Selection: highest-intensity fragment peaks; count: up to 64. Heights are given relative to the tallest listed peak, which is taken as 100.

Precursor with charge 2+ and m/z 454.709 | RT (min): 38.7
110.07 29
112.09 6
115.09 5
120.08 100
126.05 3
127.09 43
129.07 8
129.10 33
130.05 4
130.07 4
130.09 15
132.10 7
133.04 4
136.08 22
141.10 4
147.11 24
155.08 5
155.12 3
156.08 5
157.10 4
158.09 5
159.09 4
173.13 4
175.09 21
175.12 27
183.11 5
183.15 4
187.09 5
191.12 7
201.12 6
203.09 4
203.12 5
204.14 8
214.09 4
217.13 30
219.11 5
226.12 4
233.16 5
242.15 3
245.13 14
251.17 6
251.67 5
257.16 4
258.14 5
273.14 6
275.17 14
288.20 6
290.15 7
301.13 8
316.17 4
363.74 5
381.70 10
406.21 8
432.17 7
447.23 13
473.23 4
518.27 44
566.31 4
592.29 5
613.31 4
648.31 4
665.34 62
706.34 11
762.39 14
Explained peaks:
mz,ion
147.11,y1 +K
204.14,y2 +G
275.17,y3 +A
406.21,y4 +M
592.29,y5 +W
706.34,y6 +N
203.09,b2 +AM
129.10,y1-H2O
130.09,y1-NH3
257.16,y3-H2O
258.14,y3-NH3
175.09,a2
159.09,imm(W)
Match: AMNWMAGK
Conf.: 99%
Alternatives: none close
Modifications: none | Formula: C39H61N11O10S2 | Bonds covered: 6 of 7 | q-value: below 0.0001 | Protein match: ATP-dependent 6-phosphofructokinase, muscle type (PFKM, P00511) | Order not shown by the fragments: A1-M2
Further peaks fit a co-eluting peptide: FPFAANSR, 2+, precursor 455.23. Ions: y1 175.12, b2 245.13, y4 447.23, y5 518.27, y6 665.34, y7 762.39

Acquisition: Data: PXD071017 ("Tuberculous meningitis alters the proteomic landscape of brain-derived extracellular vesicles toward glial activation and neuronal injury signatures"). The specimen is from Oryctolagus cuniculus. Recorded for this sample: material: brain-derived extracellular vesicles. Enzyme used for proteolysis: trypsin. The mass spectrometer used for acquisition was Orbitrap Exploris 240.